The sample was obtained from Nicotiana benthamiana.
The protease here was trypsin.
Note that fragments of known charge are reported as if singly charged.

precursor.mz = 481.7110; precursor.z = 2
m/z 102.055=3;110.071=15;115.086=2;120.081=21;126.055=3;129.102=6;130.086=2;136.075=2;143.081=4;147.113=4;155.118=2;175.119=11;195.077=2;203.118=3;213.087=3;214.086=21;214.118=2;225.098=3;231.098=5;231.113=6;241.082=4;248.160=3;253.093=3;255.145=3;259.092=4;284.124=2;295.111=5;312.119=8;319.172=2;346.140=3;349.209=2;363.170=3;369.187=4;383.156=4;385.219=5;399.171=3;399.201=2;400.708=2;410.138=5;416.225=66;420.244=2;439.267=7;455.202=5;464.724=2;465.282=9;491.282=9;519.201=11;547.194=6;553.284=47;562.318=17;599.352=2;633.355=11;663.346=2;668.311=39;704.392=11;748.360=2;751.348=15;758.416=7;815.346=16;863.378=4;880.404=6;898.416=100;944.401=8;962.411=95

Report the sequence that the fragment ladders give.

Taking the precursor at m/z 481.7110 with its charge of 2+, we get a neutral mass of 961.407 Da.

For the y series, read from the C-terminus and start from water plus a proton (19.018):
y1 175.119: +156.101 = R
y3 319.172: +144.053 = maybe G + S; order not shown
y4 416.225: +97.053 = P
y5 553.284: +137.059 = H
y6 668.311: +115.027 = D
y7 815.346: +147.035 = M(+15.99)
Delta mass, final y ion to intact peptide (MH+): 147.07 = F

Series: b; read from: N-terminus; start: a proton (1.007):
b2 295.111: +294.104 = maybe F + M(+15.99), or M + Y; order not shown
b3 410.138: +115.027 = D
b4 547.194: +137.056 = H

That gives FM(ox)DHP[gap 144.053]R; these steps do not settle the rest.

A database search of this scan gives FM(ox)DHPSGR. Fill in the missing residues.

The gap of 144.053 is SG, calculated 144.053.
The whole peptide comes to 961.408 Da, against 961.407 measured.

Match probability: 99%
Assigned peaks: 110.071 [imm. H], 120.081 [imm. F], 175.119 [y1], 231.113 [b2-CH4SO], 295.111 [b2], 319.172 [y3], 346.140 [b3-CH4SO], 399.171 [y7-H2O(2+)], 399.201 [y4-NH3], 410.138 [b3], 416.225 [y4], 519.201 [a4], 547.194 [b4], 553.284 [y5], 668.311 [y6], 751.348 [y7-CH4SO], 815.346 [y7], 962.411 [prec]